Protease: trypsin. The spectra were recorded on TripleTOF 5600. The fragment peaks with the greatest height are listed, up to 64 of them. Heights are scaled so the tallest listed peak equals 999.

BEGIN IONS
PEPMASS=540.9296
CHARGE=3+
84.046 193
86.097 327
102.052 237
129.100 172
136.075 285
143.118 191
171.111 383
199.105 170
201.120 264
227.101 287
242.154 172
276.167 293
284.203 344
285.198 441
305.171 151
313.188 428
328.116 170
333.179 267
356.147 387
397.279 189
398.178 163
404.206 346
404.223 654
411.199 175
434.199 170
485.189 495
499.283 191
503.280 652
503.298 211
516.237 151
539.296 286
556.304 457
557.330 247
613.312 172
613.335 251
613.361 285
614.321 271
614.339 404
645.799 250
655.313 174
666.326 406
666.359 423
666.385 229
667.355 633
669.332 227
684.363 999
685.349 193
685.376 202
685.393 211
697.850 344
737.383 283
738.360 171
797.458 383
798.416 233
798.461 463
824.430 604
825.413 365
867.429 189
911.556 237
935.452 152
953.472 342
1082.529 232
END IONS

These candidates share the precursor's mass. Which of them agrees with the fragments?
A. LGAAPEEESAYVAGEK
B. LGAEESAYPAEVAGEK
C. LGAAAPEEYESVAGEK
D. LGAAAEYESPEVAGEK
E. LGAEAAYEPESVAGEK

Option A.

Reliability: 99%
Annotated peaks:
L/I immonium	86.097
Y immonium	136.075
a2	143.118
b2	171.111
b3	242.154
b4	313.188
y3	333.179
int. PEE	356.147
y4	404.206
int. PEEE	485.189
y5	503.280
y12-18^2+	645.799
y6	666.359
y7	737.383
y8	824.430
y9-18	935.452
y9	953.472